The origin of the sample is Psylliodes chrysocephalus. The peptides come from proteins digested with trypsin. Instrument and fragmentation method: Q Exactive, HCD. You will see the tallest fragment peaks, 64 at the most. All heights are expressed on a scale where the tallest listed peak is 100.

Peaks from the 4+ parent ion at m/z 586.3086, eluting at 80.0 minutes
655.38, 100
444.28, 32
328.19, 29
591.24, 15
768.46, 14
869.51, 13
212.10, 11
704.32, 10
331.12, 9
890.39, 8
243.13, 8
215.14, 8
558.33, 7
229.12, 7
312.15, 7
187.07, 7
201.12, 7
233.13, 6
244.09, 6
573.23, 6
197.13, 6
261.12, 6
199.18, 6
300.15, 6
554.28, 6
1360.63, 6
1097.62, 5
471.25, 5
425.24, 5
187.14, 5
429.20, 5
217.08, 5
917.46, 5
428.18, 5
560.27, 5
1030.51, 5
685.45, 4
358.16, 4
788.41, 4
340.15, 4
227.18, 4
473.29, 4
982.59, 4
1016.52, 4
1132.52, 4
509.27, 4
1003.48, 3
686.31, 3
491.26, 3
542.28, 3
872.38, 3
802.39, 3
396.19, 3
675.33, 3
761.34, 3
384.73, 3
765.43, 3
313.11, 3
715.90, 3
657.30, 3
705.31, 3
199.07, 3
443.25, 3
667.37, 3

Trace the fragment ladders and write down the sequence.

The uncharged mass of the precursor at m/z 586.3086 (4+) is 2341.205 Da.

y-ion ladder, read starting at the C-terminus, from H2O plus a proton (19.018):
y 444.28: +425.26 = a gap that this step does not resolve
y 558.33: +114.05 = N
y 655.38: +97.05 = P
y 768.46: +113.08 = L/I
y 869.51: +101.05 = T
y 982.59: +113.08 = L/I
y 1097.62: +115.03 = D
MH+ - last y ion: 1244.59 = a gap that this step does not resolve

The b series is read from the N-terminus and starts from a proton (1.007):
b 244.09: +243.08 = perhaps D + Q, or E + N, or G + W (order unknown)
b 331.12: +87.03 = S
b 428.18: +97.06 = P
b 591.24: +163.06 = Y
b 704.32: +113.08 = L/I
b 761.34: +57.02 = G
b 890.39: +129.05 = E
b 1003.48: +113.09 = L/I
b 1132.52: +129.04 = E
b 1360.63: +228.11 = perhaps D + L/I, or E + V, or M + P (order unknown)

Given the precursor mass, the b ion at 1132.52 and the y ion at 1097.62 break bonds that are 113.08 apart: L/I

Sequence with mass gaps: <gap 243.08>SPYLGELELDLTLPN<gap 425.26>. Read L as L or I.

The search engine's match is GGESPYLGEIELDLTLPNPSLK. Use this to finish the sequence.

GGE accounts for the 243.08 gap (calc. 243.086).
PSLK accounts for the 425.26 gap (calc. 425.264).
The peptide's calculated mass is 2341.205 Da.

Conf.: near certain, 99%
Peak identities: GE internal at 187.07, LT-CO internal at 187.14, LT-H2O internal at 197.13, ES-H2O internal at 199.07, SL internal at 201.12, PN internal at 212.10, LT internal at 215.14, ES internal at 217.08, LD internal at 229.12, PY-CO internal at 233.13, EI internal at 243.13, b3 at 244.09, PY internal at 261.12, LGE internal at 300.15, b4-H2O at 313.11, y6 2+ at 328.19, b4 at 331.12, ELD-H2O internal at 340.15, ELD internal at 358.16, y7 2+ at 384.73, PNPS internal at 396.19, b5 at 428.18, GEIE internal at 429.20, LDLT internal at 443.25, y4 at 444.28, IELD internal at 471.25, PNPSL internal at 509.27, y5 at 558.33, PYLGE internal at 560.27, b6-H2O at 573.23, b6 at 591.24, y6 at 655.38, b7-H2O at 686.31, b7 at 704.32, b8 at 761.34, y7 at 768.46, y8 at 869.51, b9-H2O at 872.38, b9 at 890.39, y9 at 982.59, b10 at 1003.48, y10 at 1097.62, b11 at 1132.52, b13 at 1360.63